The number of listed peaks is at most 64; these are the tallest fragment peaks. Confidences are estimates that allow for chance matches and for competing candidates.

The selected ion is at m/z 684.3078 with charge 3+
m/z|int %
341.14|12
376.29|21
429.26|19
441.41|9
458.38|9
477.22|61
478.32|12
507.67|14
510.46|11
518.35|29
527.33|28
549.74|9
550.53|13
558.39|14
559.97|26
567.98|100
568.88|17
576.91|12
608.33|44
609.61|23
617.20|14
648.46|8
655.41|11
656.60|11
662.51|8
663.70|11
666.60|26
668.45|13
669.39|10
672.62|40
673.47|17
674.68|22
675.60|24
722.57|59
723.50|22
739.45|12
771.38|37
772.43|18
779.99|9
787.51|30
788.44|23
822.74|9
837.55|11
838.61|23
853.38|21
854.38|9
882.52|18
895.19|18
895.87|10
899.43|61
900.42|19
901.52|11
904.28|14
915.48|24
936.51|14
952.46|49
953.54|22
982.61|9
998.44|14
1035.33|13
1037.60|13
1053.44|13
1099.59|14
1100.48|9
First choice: LM[+15.9949]DEYAGGVTVQYMTNDK
Probability correct: 99%
Elemental formula: C87H135N21O32S2
Mass error: -0.4 ppm
Share of listed intensity explained: 50%
Observed mass: 2049.902 Da
Residues the ladder does not order: L1-G8, T15-K18
Annotation: 567.98: b11-18^2+; 477.22: y4; 899.43: y7; 722.57: b13^2+; 952.46: b9; 608.33: y5; 771.38: y6; 527.33: b10^2+; 838.61: y15^2+ or b15^2+; 953.54: b9 M+1; 376.29: y3 or b3; 853.38: b8; 900.42: y7 M+1; 772.43: y6 M+1; 998.44: y8; 1099.59: y9; 550.53: y9^2+; 1053.44: b10; 576.91: b11^2+; 478.32: y4 M+1; 895.87: y16^2+ or b16^2+; 854.38: b8 M+1; 1100.48: y9 M+1

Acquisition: Species in the dataset: Bathymodiolus thermophilus and Bathymodiolus azoricus. Conditions of this sample: material: gill tissue. Digestion enzyme: trypsin. The fragment scans are low resolution (about ±0.5 m/z).